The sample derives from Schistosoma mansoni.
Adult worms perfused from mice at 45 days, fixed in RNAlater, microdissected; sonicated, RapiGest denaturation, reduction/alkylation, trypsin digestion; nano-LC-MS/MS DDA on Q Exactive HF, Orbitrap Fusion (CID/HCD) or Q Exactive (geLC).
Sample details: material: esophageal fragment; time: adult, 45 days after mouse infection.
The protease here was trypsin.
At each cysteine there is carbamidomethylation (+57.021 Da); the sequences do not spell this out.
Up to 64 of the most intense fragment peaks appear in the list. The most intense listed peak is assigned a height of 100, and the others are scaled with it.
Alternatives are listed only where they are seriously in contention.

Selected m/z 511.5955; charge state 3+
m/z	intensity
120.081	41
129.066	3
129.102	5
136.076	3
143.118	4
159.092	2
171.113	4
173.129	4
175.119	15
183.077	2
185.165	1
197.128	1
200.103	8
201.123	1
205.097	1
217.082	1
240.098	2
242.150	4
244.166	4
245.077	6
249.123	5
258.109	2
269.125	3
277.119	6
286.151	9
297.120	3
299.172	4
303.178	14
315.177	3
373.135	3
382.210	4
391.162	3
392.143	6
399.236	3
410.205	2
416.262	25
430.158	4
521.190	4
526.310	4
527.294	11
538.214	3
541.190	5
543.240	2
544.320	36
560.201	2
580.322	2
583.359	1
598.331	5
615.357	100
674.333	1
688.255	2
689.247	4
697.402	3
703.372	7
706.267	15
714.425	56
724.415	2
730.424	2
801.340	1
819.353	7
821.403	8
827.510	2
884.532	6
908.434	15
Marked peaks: 175.119 y1, 303.178 y2, 416.262 y3, 544.320 y4, 615.357 y5, 714.425 y6, 827.510 y7, 884.532 y8, 277.119 b2, 392.143 b3, 521.190 b4, 706.267 b6, 819.353 b7, 286.151 y2-NH3, 399.236 y3-NH3, 526.310 y4-H2O, 527.294 y4-NH3, 598.331 y5-NH3, 697.402 y6-NH3, 688.255 b6-H2O, 689.247 b6-NH3, 801.340 b7-H2O, 249.123 a2, 143.118 internal-GL-CO, 171.113 internal-GL, 200.103 internal-AQ, 217.082 internal-ED-CO, 240.098 internal-EQ-H2O, 242.150 internal-QL, 245.077 internal-ED, 258.109 internal-EQ, 299.172 internal-QGL, 373.135 internal-DEQ, 430.158 internal-DEQG, 120.081 immonium F
Candidates:
1. FEDEQGLVAQLQR [0.99]
Theoretical neutral mass: 1531.7631 Da | Matched intensity: 82% | Bonds covered: 11 of 12 | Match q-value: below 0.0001 | Neutral mass: 1531.765 Da